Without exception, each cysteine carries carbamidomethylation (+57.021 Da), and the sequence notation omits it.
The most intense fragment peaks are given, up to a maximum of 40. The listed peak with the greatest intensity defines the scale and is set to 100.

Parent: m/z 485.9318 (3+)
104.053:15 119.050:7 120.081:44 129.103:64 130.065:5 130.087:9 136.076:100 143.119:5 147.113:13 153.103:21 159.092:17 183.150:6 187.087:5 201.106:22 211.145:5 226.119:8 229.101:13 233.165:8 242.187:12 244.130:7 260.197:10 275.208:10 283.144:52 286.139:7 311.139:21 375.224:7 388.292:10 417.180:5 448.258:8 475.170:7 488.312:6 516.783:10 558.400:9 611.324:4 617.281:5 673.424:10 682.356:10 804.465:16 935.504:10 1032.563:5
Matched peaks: 147.113 y(1) | 275.208 y(2) | 388.292 y(3) | 558.400 y(5) | 673.424 y(6) | 804.465 y(7) | 935.504 y(8) | 1032.563 y(9) | 516.783 y(9)^2 | 311.139 b(2) | 129.103 y(1)-H2O | 130.087 y(1)-NH3 | 283.144 a(2) | 183.150 internal LP-CO | 201.106 internal PM-CO | 211.145 internal LP | 229.101 internal PM | 242.187 internal LK | 286.139 internal DGI | 417.180 internal MDGI | 475.170 internal PMMD | 104.053 immonium M | 120.081 immonium F | 136.076 immonium Y
Interpretation: YFLPMMDGILKK
How sure: very strong, 99%
Modified residues: none
Chemical formula: C69H110N14O16S2
Theoretical neutral mass: 1454.7666 Da
Error: +4.8 ppm
Matched intensity: 78%
Backbone bonds with an ion: 9 of 11
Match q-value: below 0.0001
From protein: Importin beta-2 subunit (NCU03690, Q1K804)
Location: 516-527
Species: Neurospora crassa
Neutral mass: 1454.774 Da
Order not fixed by the main ion series: Y1-F2, G8-I9

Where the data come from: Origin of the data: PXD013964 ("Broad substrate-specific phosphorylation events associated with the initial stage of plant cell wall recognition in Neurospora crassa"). Sample from Neurospora crassa. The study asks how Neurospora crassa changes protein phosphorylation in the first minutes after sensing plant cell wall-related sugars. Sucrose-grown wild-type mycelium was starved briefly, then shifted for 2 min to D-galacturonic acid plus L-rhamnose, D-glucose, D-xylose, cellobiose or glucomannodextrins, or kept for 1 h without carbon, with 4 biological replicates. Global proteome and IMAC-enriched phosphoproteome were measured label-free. Experimental condition: strain: FGSC 2489; genotype: wild type; medium: Vogel's salts, pre-grown on 2% sucrose; treatment: D-galacturonic acid + L-rhamnose; dose: 1 mM each; time: 2 minute. Protease: trypsin. The measurements were made on Q Exactive.